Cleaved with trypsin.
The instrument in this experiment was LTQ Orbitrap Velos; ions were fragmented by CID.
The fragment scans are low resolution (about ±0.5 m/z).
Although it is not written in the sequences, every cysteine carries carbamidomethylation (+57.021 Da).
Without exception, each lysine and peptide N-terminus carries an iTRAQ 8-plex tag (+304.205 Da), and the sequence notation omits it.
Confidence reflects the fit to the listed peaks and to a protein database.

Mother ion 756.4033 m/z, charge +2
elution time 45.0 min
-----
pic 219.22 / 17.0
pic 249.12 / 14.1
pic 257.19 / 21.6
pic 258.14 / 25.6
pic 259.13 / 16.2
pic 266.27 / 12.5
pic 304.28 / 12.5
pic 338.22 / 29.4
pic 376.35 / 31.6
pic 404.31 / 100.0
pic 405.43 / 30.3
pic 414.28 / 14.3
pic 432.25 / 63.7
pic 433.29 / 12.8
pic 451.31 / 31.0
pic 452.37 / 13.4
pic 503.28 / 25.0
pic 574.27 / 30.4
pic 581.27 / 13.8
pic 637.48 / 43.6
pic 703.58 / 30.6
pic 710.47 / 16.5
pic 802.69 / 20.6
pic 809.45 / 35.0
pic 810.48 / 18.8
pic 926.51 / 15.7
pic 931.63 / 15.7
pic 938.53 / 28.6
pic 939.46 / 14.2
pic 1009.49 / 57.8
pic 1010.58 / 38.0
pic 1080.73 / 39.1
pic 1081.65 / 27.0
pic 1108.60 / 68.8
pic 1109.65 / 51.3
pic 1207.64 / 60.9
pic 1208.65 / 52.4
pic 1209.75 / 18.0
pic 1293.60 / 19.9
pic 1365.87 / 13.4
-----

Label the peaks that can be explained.
y2 (304.28), a1 (376.35), b1 (404.31), b1 isotope (405.43), y3-H2O (414.28), y3 (432.25), y3 isotope (433.29), b2 (503.28), b3 (574.27), b4 (703.58), y5 (710.47), b5 (802.69), y6 (809.45), y6 isotope (810.48), y7 (938.53), y7 isotope (939.46), y8 (1009.49), y8 isotope (1010.58), b7 (1080.73), b7 isotope (1081.65), y9 (1108.60), y9 isotope (1109.65)

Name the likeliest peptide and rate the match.
VVAEVYDQER - very high, 99%

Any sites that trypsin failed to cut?
No missed cleavages.

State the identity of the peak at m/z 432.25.
m/z: 432.25 | Ion: y3 | Description: the last 3 residues (QER), charge 1+